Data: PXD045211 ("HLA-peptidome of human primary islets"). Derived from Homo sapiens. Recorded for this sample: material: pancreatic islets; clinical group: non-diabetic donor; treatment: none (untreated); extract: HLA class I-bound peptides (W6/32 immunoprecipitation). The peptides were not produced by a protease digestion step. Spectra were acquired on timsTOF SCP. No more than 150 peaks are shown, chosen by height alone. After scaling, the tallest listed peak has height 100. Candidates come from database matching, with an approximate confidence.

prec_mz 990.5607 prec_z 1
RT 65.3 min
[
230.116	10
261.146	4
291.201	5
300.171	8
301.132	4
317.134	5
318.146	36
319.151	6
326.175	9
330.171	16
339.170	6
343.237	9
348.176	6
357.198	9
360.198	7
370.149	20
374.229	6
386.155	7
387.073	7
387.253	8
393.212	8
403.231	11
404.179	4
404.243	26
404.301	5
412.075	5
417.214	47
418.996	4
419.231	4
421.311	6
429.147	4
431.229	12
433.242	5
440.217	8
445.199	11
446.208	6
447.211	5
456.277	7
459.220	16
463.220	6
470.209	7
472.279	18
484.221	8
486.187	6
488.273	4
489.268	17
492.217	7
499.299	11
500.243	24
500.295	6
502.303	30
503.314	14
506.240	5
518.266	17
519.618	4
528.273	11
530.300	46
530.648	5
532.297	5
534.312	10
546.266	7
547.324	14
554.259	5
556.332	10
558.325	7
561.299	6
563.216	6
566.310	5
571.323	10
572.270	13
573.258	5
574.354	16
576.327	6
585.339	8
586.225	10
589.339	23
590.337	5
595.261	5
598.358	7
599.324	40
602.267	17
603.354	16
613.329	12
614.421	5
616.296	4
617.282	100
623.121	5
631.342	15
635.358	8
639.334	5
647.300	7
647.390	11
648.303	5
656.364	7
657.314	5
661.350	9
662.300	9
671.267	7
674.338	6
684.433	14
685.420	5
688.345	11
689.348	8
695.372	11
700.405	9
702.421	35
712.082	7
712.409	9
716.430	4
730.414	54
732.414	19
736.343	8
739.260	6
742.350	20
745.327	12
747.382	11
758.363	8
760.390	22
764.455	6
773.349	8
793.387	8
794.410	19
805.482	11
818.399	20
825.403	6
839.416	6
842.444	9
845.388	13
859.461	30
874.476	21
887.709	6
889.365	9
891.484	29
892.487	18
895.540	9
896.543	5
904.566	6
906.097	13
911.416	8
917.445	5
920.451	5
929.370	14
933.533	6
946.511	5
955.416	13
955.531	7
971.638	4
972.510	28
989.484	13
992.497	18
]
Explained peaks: 261.146 -> y2, 318.146 -> internal-PYG, 319.151 -> internal-PYG iso1, 330.171 -> internal-SLE, 360.198 -> b3, 374.229 -> y3, 417.214 -> b4, 431.229 -> internal-PYGL, 502.303 -> a5, 503.314 -> a5 iso1, 518.266 -> internal-PYGLS, 530.300 -> b5, 556.332 -> y5-H2O, 574.354 -> y5, 599.324 -> b6-H2O, 631.342 -> internal-PYGLSL, 702.421 -> a7, 712.409 -> b7-H2O, 730.414 -> b7, 859.461 -> b8, 891.484 -> y8, 892.487 -> y8 iso1
Leading candidate: VPYGLSLEI (confidence 99%)
Calculated monoisotopic mass: 989.5433 Da; Error: +10.2 ppm; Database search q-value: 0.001; Species: Homo sapiens; Measured neutral mass: 989.553 Da; Order not fixed by the main ion series: P2-Y3